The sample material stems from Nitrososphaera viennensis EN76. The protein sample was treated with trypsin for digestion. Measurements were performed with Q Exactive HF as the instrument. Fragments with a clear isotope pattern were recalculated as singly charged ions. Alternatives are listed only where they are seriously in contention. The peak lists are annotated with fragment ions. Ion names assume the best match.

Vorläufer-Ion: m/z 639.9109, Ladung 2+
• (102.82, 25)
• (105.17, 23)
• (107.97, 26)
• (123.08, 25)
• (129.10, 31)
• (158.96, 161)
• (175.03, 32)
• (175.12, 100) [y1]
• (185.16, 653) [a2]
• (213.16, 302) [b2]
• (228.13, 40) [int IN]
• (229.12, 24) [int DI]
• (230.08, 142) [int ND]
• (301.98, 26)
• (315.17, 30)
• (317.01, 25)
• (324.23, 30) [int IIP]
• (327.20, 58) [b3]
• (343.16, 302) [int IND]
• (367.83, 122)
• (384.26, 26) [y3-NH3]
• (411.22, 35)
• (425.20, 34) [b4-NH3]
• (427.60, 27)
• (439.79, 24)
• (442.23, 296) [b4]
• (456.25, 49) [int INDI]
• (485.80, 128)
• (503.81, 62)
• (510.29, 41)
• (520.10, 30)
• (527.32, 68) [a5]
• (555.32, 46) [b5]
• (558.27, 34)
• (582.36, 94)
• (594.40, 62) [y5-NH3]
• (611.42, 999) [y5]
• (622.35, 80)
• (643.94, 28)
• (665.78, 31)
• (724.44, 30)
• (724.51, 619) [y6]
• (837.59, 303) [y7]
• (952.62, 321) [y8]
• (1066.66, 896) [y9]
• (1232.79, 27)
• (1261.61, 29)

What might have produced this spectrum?
VINDIIPIIIR [very strong]

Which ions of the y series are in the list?
y1, y5, y6, y7, y8 and y9.

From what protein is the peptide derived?
Putative radical SAM domain protein (NVIE_007950, A0A060HI89), residues 456 to 466.